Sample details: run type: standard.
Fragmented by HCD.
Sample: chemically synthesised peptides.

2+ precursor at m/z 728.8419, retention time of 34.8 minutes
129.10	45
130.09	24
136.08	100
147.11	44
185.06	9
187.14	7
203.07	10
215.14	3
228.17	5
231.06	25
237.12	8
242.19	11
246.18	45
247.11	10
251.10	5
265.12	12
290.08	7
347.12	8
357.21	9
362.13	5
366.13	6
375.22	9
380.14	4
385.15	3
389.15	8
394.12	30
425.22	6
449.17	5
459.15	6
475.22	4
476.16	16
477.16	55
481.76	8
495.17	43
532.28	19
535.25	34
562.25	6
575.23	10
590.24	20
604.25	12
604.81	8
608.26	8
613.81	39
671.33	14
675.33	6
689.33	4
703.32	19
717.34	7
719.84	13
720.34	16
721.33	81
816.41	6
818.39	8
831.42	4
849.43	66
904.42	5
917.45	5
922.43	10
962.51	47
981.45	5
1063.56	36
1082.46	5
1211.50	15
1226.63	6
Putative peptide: DDYTLKWC(cam)EVK
Confidence: very strong
Mods: carbamidomethylation on C8
Chemical formula: C65H97N15O21S
Theoretical neutral mass: 1455.6704 Da
Precursor error: -0.8 ppm
Cleavages seen: 10 of 10
Stretches of unproven order: none
Peak identities:
129.10	45 y1-H2O
130.09	24 y1-NH3
136.08	100 Imm-Y
147.11	44 y1
185.06	9 unassigned
187.14	7 internal-TL-CO
203.07	10 a2
215.14	3 internal-TL
228.17	5 y2-H2O
231.06	25 b2
237.12	8 internal-YT-CO
242.19	11 internal-LK
246.18	45 y2
247.11	10 internal-YT-H2O
251.10	5 unassigned
265.12	12 internal-YT
290.08	7 internal-C(cam)E
347.12	8 internal-WC(cam)
357.21	9 y3-H2O
362.13	5 internal-DYT-H2O
366.13	6 a3
375.22	9 y3
380.14	4 internal-DYT
385.15	3 unassigned
389.15	8 internal-C(cam)EV
394.12	30 b3
425.22	6 y6²⁺
449.17	5 unassigned
459.15	6 unassigned
475.22	4 unassigned
476.16	16 internal-WC(cam)E
477.16	55 b4-H2O
481.76	8 y7²⁺
495.17	43 b4
532.28	19 y8²⁺
535.25	34 y4
562.25	6 unassigned
575.23	10 internal-WC(cam)EV
590.24	20 b5-H2O
604.25	12 internal-KWC(cam)E
604.81	8 y9-H2O²⁺
608.26	8 b5
613.81	39 y9²⁺
671.33	14 y10²⁺
675.33	6 unassigned
689.33	4 unassigned
703.32	19 y5-H2O
717.34	7 unassigned
719.84	13 precursor-H2O²⁺
720.34	16 precursor-H2O²⁺+i
721.33	81 y5
816.41	6 unassigned
818.39	8 unassigned
831.42	4 y6-H2O
849.43	66 y6
904.42	5 b7-H2O
917.45	5 unassigned
922.43	10 b7
962.51	47 y7
981.45	5 unassigned
1063.56	36 y8
1082.46	5 b8
1211.50	15 b9
1226.63	6 y9